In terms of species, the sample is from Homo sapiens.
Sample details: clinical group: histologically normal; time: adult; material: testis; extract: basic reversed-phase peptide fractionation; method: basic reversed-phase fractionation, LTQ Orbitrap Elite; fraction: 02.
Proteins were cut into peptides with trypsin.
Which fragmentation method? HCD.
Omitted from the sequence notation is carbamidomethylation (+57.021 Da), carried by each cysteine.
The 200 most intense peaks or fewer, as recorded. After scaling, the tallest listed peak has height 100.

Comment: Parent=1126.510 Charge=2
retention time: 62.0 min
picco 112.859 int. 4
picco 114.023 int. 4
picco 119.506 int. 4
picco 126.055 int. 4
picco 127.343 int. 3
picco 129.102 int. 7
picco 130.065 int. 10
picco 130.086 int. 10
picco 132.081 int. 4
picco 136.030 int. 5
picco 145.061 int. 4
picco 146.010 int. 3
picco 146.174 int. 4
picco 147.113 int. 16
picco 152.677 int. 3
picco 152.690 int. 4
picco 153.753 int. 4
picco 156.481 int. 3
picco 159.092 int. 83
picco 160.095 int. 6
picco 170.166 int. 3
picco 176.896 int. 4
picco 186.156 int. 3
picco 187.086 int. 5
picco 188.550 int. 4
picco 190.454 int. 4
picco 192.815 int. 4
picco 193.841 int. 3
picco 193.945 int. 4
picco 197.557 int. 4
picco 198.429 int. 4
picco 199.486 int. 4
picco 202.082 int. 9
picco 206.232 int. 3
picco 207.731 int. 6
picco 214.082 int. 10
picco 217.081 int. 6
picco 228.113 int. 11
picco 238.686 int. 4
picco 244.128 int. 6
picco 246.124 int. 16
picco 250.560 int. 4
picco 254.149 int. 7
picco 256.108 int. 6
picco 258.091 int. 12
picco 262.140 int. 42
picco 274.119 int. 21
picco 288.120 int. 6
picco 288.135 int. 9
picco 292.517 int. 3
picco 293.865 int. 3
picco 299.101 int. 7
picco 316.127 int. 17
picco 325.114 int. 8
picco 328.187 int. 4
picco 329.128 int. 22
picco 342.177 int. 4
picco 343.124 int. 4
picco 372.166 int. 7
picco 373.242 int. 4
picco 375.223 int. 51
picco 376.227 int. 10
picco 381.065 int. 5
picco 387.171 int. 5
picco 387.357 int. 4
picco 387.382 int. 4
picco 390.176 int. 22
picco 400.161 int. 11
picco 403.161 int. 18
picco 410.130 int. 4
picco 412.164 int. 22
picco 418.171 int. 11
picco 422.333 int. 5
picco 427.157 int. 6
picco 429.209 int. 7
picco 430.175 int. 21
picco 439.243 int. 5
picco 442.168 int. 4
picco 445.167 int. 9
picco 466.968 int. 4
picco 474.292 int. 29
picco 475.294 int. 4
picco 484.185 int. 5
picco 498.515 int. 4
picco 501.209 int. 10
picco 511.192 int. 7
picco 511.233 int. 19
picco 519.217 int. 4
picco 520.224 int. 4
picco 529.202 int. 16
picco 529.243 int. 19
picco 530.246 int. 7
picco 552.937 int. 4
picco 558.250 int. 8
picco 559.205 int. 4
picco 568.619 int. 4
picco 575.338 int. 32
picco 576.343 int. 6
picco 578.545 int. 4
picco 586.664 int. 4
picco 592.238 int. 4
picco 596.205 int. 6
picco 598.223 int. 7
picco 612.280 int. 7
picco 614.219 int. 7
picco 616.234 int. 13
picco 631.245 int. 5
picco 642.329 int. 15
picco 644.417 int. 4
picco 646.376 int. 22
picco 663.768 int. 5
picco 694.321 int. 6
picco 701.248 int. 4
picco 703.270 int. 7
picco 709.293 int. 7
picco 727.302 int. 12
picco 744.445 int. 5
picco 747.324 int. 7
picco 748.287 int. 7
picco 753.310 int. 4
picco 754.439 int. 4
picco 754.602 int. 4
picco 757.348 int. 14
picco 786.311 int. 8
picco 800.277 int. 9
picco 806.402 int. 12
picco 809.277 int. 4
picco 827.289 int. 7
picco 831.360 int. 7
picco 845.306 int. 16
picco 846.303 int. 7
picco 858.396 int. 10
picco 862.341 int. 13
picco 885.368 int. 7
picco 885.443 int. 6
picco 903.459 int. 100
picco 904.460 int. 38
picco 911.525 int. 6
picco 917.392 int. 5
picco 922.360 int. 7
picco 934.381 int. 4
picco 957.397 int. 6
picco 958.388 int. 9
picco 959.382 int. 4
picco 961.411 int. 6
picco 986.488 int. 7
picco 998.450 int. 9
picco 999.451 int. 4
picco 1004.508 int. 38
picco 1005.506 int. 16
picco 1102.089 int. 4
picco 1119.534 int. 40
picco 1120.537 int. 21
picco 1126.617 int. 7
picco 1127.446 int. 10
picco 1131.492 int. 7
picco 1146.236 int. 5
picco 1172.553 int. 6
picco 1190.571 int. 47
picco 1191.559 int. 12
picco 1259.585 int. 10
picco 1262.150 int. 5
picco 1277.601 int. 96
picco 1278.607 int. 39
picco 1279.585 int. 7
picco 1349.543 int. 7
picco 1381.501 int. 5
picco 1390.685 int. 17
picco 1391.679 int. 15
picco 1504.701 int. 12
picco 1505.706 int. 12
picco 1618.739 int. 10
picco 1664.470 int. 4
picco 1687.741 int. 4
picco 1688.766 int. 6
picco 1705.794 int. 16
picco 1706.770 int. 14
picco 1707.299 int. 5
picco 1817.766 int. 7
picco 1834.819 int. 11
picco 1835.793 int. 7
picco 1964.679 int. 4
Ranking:
* GSSWESNNLSADTPCATVLDK	0.99
Species: Homo sapiens
Precursor neutral mass: 2251.005 Da
Order not shown by the fragments: G1-S2, S3-W4, S6-N7
Annotated peaks:
903.459 → y8
1277.601 → y12
159.092 → immonium W
375.223 → y3
1190.571 → y11
262.140 → y2
1119.534 → y10
1278.607 → y12 isotope
904.460 → y8 isotope
1004.508 → y9
575.338 → y5
474.292 → y4
646.376 → y6
329.128 → internal PCA
390.176 → a4
430.175 → internal TPCA
274.119 → internal SW
1120.537 → y10 isotope
529.243 → internal PCATV
403.161 → internal SWE
316.127 → internal WE
1390.685 → y13
246.124 → internal SW-CO
1705.794 → y16
845.306 → b8-NH3
147.113 → y1
529.202 → b5-H2O
1005.506 → y9 isotope
1391.679 → y13 isotope
642.329 → internal PCATVL
616.234 → b6-H2O
258.091 → internal PC
806.402 → y7
418.171 → b4
400.161 → b4-H2O
214.082 → b3-H2O
130.086 → y1-NH3
376.227 → y3 isotope
1259.585 → y12-H2O
202.082 → internal SN
958.388 → b9-NH3
288.135 → internal WE-CO
445.167 → internal ESNN
748.287 → b7
129.102 → y1-H2O
846.303 → b8-NH3 isotope
429.209 → internal SNNL
530.246 → internal PCATV isotope
986.488 → y9-H2O
957.397 → b9-H2O
217.081 → internal ES
288.120 → internal ADT
160.095 → immonium W isotope
244.128 → y2-H2O
576.343 → y5 isotope
1172.553 → y11-H2O
256.108 → internal SW-H2O
885.443 → y8-H2O
1688.766 → y16-NH3
475.294 → y4 isotope
342.177 → internal NNL
328.187 → internal VLD
145.061 → b2